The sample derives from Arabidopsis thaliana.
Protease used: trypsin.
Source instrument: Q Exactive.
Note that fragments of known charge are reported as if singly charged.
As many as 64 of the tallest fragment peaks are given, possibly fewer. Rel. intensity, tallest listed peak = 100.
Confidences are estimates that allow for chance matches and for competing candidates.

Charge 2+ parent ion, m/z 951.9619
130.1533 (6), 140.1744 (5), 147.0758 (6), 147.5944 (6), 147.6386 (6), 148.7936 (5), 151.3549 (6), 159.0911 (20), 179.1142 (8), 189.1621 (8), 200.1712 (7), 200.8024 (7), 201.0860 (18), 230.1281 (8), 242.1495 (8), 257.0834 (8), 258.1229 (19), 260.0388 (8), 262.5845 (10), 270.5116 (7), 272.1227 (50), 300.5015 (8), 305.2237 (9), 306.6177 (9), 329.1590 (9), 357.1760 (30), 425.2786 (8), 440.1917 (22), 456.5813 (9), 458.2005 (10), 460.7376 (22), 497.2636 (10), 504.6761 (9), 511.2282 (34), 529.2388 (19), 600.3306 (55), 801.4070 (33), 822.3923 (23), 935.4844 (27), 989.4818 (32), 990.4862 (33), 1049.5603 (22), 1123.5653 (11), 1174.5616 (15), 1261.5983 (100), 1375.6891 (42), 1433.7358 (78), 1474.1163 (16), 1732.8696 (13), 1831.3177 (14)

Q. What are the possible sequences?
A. EAAWAISNATSGGSPDQIK
Estimated probability: 99%

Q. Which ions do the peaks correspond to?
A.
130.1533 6 unknown
140.1744 5 unknown
147.0758 6 unknown
147.5944 6 unknown
147.6386 6 unknown
148.7936 5 unknown
151.3549 6 unknown
159.0911 20 imm. W
179.1142 8 unknown
189.1621 8 unknown
200.1712 7 unknown
200.8024 7 unknown
201.0860 18 b2
230.1281 8 internal-AW-CO
242.1495 8 internal-QI
257.0834 8 unknown
258.1229 19 internal-AW
260.0388 8 unknown
262.5845 10 unknown
270.5116 7 unknown
272.1227 50 b3
300.5015 8 unknown
305.2237 9 unknown
306.6177 9 unknown
329.1590 9 internal-AAW
357.1760 30 internal-DQI
425.2786 8 unknown
440.1917 22 b4-H2O
456.5813 9 unknown
458.2005 10 b4
460.7376 22 unknown
497.2636 10 unknown
504.6761 9 unknown
511.2282 34 b5-H2O
529.2388 19 b5
600.3306 55 y5
801.4070 33 y8
822.3923 23 unknown
935.4844 27 unknown
989.4818 32 y10
990.4862 33 y10 M+1
1049.5603 22 unknown
1123.5653 11 unknown
1174.5616 15 y12
1261.5983 100 y13
1375.6891 42 unknown
1433.7358 78 unknown
1474.1163 16 unknown
1732.8696 13 unknown
1831.3177 14 unknown

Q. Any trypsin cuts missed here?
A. There are none.

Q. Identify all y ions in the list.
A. y5, y8, y10, y12 and y13.

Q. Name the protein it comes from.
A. Importin subunit alpha-2 (IMPA2, F4JL11), residues 393 to 411; it is shared, with other genes numbering 3.

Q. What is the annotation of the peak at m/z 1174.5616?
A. Peak m/z 1174.5616 -> y12: the last 12 residues (NATSGGSPDQIK), charge 1+.